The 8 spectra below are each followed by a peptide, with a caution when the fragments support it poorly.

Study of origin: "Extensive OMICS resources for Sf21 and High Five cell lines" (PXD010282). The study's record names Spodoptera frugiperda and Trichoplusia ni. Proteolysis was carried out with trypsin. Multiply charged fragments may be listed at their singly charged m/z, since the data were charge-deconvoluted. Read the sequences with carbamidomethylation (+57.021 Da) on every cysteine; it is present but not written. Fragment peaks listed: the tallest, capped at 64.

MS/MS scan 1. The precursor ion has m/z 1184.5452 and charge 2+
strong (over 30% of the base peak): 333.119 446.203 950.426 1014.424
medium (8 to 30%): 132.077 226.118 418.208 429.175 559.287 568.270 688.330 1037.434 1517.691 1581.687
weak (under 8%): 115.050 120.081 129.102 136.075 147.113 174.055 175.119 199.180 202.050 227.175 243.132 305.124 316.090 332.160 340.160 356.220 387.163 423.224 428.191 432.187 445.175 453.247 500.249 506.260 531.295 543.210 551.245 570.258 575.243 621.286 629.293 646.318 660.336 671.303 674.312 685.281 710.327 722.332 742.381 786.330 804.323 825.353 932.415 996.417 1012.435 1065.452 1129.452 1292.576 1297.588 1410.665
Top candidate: NW(+31.99)LIEVPQNLDPMTDM(+15.99)FEK
Reliability: 0.90
Theoretical neutral mass: 2367.0763 Da; Mass error: -0.2 ppm; Bonds covered: 12 of 18; Observed mass: 2367.076 Da; Order taken from the database: N1-W2, P7-L10, P12-M13, F17-E18
Peaks accounted for:
m/z 147.113: y1
m/z 423.224: y3
m/z 570.258: y4
m/z 685.281: y5
m/z 786.330: y6
m/z 1014.424: y8
m/z 1129.452: y9
m/z 1581.687: y13
m/z 333.119: b2
m/z 446.203: b3
m/z 559.287: b4
m/z 688.330: b5
m/z 129.102: y1-H2O
m/z 506.260: y4-CH4SO
m/z 621.286: y5-CH4SO
m/z 722.332: y6-CH4SO
m/z 950.426: y8-CH4SO
m/z 996.417: y8-H2O
m/z 1065.452: y9-CH4SO
m/z 1292.576: y11-CH4SO
m/z 1517.691: y13-CH4SO
m/z 316.090: b2-NH3
m/z 428.191: b3-H2O
m/z 429.175: b3-NH3
m/z 671.303: b5-NH3
m/z 305.124: a2
m/z 418.208: a3
m/z 531.295: a4
m/z 660.336: a5
m/z 199.180: int(LI-CO)
m/z 226.118: int(PQ)
m/z 227.175: int(LI)
m/z 243.132: int(IE)
m/z 332.160: int(W(+31.99)L)
m/z 340.160: int(PQN)
m/z 356.220: int(LIE)
m/z 445.175: int(DPMT)
m/z 453.247: int(PQNL)
m/z 568.270: int(PQNLD)
m/z 120.081: immonium F

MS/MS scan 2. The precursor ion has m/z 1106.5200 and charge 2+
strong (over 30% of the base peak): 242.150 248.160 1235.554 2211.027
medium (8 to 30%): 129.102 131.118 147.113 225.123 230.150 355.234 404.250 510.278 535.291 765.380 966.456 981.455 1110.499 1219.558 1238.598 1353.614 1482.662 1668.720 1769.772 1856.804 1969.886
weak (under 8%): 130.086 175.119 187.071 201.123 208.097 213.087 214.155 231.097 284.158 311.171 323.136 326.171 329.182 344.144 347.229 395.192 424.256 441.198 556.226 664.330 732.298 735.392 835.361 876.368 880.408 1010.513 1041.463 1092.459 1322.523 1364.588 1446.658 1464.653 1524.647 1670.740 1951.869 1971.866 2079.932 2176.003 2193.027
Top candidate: IQLSTGEEDKETDTEMGVTK via the M+1 peak
Reliability: 0.99
Theoretical neutral mass: 2210.0260 Da; Bonds covered: 17 of 19; Observed mass: 2211.025 Da (M+1 peak); Order taken from the database: I1-Q2, G6-E7
Peaks accounted for:
m/z 147.113: y1
m/z 248.160: y2
m/z 347.229: y3
m/z 404.250: y4
m/z 535.291: y5
m/z 664.330: y6
m/z 765.380: y7
m/z 880.408: y8
m/z 981.455: y9
m/z 1110.499: y10
m/z 1238.598: y11
m/z 1353.614: y12
m/z 1482.662: y13
m/z 1668.720: y15
m/z 1769.772: y16
m/z 1856.804: y17
m/z 1969.886: y18
m/z 242.150: b2
m/z 355.234: b3
m/z 1446.658: b13
m/z 129.102: y1-H2O
m/z 130.086: y1-NH3
m/z 230.150: y2-H2O
m/z 1464.653: y13-H2O
m/z 1951.869: y18-H2O
m/z 2079.932: y19-H2O
m/z 225.123: b2-NH3
m/z 424.256: b4-H2O
m/z 214.155: a2
m/z 2211.027: parent
m/z 187.071: int(GE)
m/z 201.123: int(LS)
m/z 213.087: int(ET-H2O)
m/z 231.097: int(ET)
m/z 311.171: int(QLS-H2O)
m/z 329.182: int(QLS)

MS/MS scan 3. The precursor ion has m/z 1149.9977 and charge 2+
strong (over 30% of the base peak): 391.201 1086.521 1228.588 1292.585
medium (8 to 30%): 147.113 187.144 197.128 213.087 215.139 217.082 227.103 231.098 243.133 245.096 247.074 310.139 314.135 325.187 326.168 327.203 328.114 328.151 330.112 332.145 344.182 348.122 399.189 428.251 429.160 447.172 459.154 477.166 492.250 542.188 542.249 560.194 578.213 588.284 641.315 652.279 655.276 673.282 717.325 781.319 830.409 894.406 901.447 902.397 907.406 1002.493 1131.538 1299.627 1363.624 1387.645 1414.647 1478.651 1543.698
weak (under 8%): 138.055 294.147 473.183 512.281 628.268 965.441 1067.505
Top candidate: MDTETLEDAPETAIECTPM(+15.99)K via the M+1 peak
Reliability: 0.99
Theoretical neutral mass: 2296.9749 Da; Bonds covered: 15 of 19; Observed mass: 2297.981 Da (M+1 peak); Order taken from the database: M1-D2, L6-E7, P10-T12
Peaks accounted for:
m/z 147.113: y1
m/z 294.147: y2
m/z 391.201: y3
m/z 492.250: y4
m/z 652.279: y5
m/z 781.319: y6
m/z 894.406: y7
m/z 965.441: y8
m/z 1292.585: y11
m/z 1363.624: y12
m/z 1478.651: y13
m/z 247.074: b2
m/z 348.122: b3
m/z 477.166: b4
m/z 578.213: b5
m/z 327.203: y3-CH4SO
m/z 428.251: y4-CH4SO
m/z 588.284: y5-CH4SO
m/z 717.325: y6-CH4SO
m/z 830.409: y7-CH4SO
m/z 901.447: y8-CH4SO
m/z 1002.493: y9-CH4SO
m/z 1131.538: y10-CH4SO
m/z 1228.588: y11-CH4SO
m/z 1299.627: y12-CH4SO
m/z 1414.647: y13-CH4SO
m/z 1543.698: y14-CH4SO
m/z 330.112: b3-H2O
m/z 459.154: b4-H2O
m/z 673.282: b6-H2O
m/z 310.139: int(PET-H2O)
m/z 314.135: int(TET-H2O)
m/z 328.151: int(PET)
m/z 332.145: int(TET)
m/z 344.182: int(ETL)
m/z 399.189: int(APET)
m/z 447.172: int(DTET)
m/z 641.315: int(PETAIE)

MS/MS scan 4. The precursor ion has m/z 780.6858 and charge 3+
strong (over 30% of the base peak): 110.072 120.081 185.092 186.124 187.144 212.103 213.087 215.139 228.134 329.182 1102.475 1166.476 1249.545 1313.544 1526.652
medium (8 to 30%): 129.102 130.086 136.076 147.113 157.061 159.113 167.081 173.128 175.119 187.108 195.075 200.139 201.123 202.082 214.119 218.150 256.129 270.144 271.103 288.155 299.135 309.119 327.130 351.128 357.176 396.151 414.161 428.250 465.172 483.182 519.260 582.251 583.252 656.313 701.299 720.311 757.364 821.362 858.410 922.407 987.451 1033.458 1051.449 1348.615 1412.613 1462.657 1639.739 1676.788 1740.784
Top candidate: DPNSSVTLNVFDETTHW(+31.99)M(+15.99)AK
Reliability: 0.90
Theoretical neutral mass: 2339.0376 Da; Mass error: -0.9 ppm; Bonds covered: 16 of 19; Observed mass: 2339.036 Da; Order taken from the database: D1-P2, S5-V6, W17-M18
Peaks accounted for:
m/z 147.113: y1
m/z 218.150: y2
m/z 583.252: y4
m/z 720.311: y5
m/z 821.362: y6
m/z 922.407: y7
m/z 1051.449: y8
m/z 1166.476: y9
m/z 1313.544: y10
m/z 1412.613: y11
m/z 1526.652: y12
m/z 1639.739: y13
m/z 1740.784: y14
m/z 213.087: b2
m/z 327.130: b3
m/z 414.161: b4
m/z 129.102: y1-H2O
m/z 130.086: y1-NH3
m/z 200.139: y2-H2O
m/z 201.123: y2-NH3
m/z 656.313: y5-CH4SO
m/z 757.364: y6-CH4SO
m/z 858.410: y7-CH4SO
m/z 987.451: y8-CH4SO
m/z 1102.475: y9-CH4SO
m/z 1249.545: y10-CH4SO
m/z 1348.615: y11-CH4SO
m/z 1462.657: y12-CH4SO
m/z 1676.788: y14-CH4SO
m/z 195.075: b2-H2O
m/z 309.119: b3-H2O
m/z 396.151: b4-H2O
m/z 483.182: b5-H2O
m/z 582.251: b6-H2O
m/z 185.092: a2
m/z 299.135: a3
m/z 159.113: int(SV-CO)
m/z 186.124: int(NV-CO)
m/z 187.108: int(SV)
m/z 187.144: int(TL-CO)
m/z 202.082: int(NS)
m/z 212.103: int(PN)
m/z 214.119: int(NV)
m/z 215.139: int(TL)
m/z 228.134: int(LN)
m/z 270.144: int(SVT-H2O)
m/z 288.155: int(SVT)
m/z 329.182: int(TLN)
m/z 428.250: int(VTLN)
m/z 110.072: immonium H
m/z 120.081: immonium F

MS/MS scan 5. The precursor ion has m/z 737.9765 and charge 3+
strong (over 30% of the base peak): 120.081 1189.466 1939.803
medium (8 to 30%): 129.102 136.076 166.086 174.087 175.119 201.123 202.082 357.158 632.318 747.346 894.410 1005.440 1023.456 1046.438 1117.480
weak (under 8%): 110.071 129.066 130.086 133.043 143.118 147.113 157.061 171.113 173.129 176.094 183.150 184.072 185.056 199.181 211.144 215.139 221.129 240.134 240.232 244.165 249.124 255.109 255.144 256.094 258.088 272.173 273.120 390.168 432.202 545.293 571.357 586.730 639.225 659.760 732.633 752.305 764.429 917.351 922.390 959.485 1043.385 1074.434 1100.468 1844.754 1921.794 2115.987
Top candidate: NSAPCVIFFDEFDSLCPR + a calcium ion in place of two protons (+37.947 Da) (site open)
Reliability: 0.90
Observed mass: 2210.908 Da
Peaks accounted for:
m/z 175.119: y1
m/z 272.173: y2
m/z 432.202: y3
m/z 632.318: y5
m/z 747.346: y6
m/z 894.410: y7
m/z 1023.456: y8
m/z 1939.803: y15
m/z 202.082: b2
m/z 273.120: b3
m/z 1189.466: b10
m/z 255.144: y2-NH3
m/z 1005.440: y8-H2O
m/z 1921.794: y15-H2O
m/z 184.072: b2-H2O
m/z 185.056: b2-NH3
m/z 255.109: b3-H2O
m/z 256.094: b3-NH3
m/z 174.087: a2
m/z 173.129: int(SL-CO)
m/z 201.123: int(SL)
m/z 357.158: int(PCV)
m/z 120.081: immonium F
m/z 133.043: immonium C(cam)

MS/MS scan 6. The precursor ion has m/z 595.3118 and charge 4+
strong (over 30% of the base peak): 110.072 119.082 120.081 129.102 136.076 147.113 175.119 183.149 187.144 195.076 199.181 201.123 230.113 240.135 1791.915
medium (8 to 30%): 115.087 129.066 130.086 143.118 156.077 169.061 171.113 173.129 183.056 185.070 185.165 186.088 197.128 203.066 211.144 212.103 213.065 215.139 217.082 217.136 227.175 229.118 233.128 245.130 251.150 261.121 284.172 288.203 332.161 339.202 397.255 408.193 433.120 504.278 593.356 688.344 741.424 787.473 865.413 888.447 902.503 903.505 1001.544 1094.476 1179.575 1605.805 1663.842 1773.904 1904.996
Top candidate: TQFPIQTVRPELHW(+31.99)TDLHK
Reliability: 0.35
Observed mass: 2377.218 Da
Peaks accounted for:
m/z 147.113: y1
m/z 284.172: y2
m/z 397.255: y3
m/z 1663.842: y13
m/z 1791.915: y14
m/z 1904.996: y15
m/z 230.113: b2
m/z 129.102: y1-H2O
m/z 130.086: y1-NH3
m/z 1773.904: y14-H2O
m/z 212.103: b2-H2O
m/z 339.202: int(PIQ)
m/z 110.072: immonium H
m/z 120.081: immonium F

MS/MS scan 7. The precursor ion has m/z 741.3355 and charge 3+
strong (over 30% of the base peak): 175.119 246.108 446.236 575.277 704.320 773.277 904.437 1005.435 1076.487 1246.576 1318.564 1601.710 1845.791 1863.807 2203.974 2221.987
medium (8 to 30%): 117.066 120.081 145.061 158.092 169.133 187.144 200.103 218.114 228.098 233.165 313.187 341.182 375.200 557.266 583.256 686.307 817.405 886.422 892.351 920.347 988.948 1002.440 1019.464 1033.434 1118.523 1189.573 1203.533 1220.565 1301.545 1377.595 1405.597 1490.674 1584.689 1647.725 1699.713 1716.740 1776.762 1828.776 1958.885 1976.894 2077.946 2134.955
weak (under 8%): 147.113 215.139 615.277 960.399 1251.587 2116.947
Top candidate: SGTIFDNFLIGDSIEEAAER with a calcium ion in place of two protons (+37.947 Da); the site is not settled
Reliability: 0.90
Observed mass: 2220.985 Da
Peaks accounted for:
m/z 175.119: y1
m/z 375.200: y3
m/z 446.236: y4
m/z 575.277: y5
m/z 704.320: y6
m/z 817.405: y7
m/z 904.437: y8
m/z 1019.464: y9
m/z 1076.487: y10
m/z 1189.573: y11
m/z 1716.740: y15
m/z 1863.807: y16
m/z 1976.894: y17
m/z 988.948: y17++
m/z 2077.946: y18
m/z 2134.955: y19
m/z 145.061: b2
m/z 246.108: b3
m/z 773.277: b7
m/z 920.347: b8
m/z 1033.434: b9
m/z 1203.533: b11
m/z 1318.564: b12
m/z 1405.597: b13
m/z 1647.725: b15
m/z 1776.762: b16
m/z 158.092: y1-NH3
m/z 557.266: y5-H2O
m/z 686.307: y6-H2O
m/z 886.422: y8-H2O
m/z 1002.440: y9-NH3
m/z 1699.713: y15-NH3
m/z 1845.791: y16-H2O
m/z 1958.885: y17-H2O
m/z 2116.947: y19-H2O
m/z 228.098: b3-H2O
m/z 341.182: b4-H2O
m/z 1301.545: b12-NH3
m/z 117.066: a2
m/z 218.114: a3
m/z 892.351: a8
m/z 1005.435: a9
m/z 1377.595: a13
m/z 2221.987: parent
m/z 187.144: int(TI-CO)
m/z 215.139: int(TI)
m/z 120.081: immonium F

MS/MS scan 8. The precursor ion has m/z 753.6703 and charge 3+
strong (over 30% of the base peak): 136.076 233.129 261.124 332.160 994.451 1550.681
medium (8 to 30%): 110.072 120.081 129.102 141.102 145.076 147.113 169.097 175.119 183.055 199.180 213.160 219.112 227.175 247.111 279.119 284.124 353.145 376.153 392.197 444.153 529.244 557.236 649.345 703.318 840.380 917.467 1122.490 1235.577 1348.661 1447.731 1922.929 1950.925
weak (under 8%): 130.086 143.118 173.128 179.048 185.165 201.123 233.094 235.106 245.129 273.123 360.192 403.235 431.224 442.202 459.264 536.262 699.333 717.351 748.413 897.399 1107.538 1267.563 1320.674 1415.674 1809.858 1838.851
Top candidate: YDPYAVPADCLPGHFYW(+31.99)R
Reliability: 0.85
Theoretical neutral mass: 2257.9891 Da; Mass error: -0.0 ppm; Bonds covered: 9 of 17; Observed mass: 2257.989 Da; Order taken from the database: Y1-P3, Y4-V6, P7-D9, F15-W17
Peaks accounted for:
m/z 175.119: y1
m/z 703.318: y4
m/z 840.380: y5
m/z 897.399: y6
m/z 994.451: y7
m/z 1107.538: y8
m/z 1267.563: y9
m/z 1550.681: y12
m/z 376.153: b3
m/z 284.124: int(PAD)
m/z 332.160: int(PYA)
m/z 444.153: int(PADC)
m/z 557.236: int(PADCL)
m/z 110.072: immonium H
m/z 120.081: immonium F
m/z 136.076: immonium Y